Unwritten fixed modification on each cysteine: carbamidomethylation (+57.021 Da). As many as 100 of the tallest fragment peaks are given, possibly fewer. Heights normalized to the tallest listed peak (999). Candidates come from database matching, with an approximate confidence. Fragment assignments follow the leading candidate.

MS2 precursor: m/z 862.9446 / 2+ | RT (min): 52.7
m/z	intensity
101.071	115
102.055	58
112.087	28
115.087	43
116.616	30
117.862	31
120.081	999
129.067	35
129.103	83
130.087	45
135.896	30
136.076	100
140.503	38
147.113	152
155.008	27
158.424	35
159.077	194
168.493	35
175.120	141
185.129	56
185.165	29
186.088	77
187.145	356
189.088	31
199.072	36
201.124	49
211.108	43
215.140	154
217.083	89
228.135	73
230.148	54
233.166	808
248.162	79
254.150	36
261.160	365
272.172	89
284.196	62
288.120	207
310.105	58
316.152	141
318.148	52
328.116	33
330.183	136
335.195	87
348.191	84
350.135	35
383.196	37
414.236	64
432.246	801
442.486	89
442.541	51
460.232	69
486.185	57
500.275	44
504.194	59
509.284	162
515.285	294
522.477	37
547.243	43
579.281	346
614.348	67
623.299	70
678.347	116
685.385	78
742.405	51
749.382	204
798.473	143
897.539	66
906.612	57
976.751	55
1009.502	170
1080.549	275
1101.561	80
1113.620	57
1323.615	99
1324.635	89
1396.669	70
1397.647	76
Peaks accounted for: 147.113 (y1) | 248.162 (y2) | 335.195 (y3) | 432.246 (y4) | 579.281 (y5) | 678.347 (y6) | 749.382 (y7) | 261.160 (b2) | 348.191 (b3) | 129.103 (y1-H2O) | 130.087 (y1-NH3) | 230.148 (y2-H2O) | 414.236 (y4-H2O) | 515.285 (y5-CH4SO) | 614.348 (y6-CH4SO) | 685.385 (y7-CH4SO) | 798.473 (y8-CH4SO) | 897.539 (y9-CH4SO) | 1113.620 (y11-CH4SO) | 330.183 (b3-H2O) | 233.166 (a2) | 159.077 (SA internal) | 185.129 (LA internal) | 189.088 (ST internal) | 199.072 (ES-H2O internal) | 201.124 (IS internal) | 217.083 (ES internal) | 284.196 (VLA internal) | 288.120 (SAE internal) | 316.152 (SEV internal) | 318.148 (AVM(+15.99) internal) | 102.055 (Imm-E) | 120.081 (Imm-F)
Rank 1: FISAESEVLAVM(+15.99)PSTK [0.99]
Mods: oxidation on M12
Monoisotopic mass: 1723.8702 Da
Share of listed intensity explained: 64%
Bonds covered: 9 of 15
From protein: Ion-translocating oxidoreductase complex subunit C (rnfC, A0AA87NSQ2)
Residues: 17-32
Neutral mass: 1723.875 Da

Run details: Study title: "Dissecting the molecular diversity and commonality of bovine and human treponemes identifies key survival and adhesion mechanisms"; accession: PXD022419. Experimental condition: organism: Treponema sp. T19; material: cell pellet. The peptides result from digestion with trypsin. The measurements were made on Q Exactive.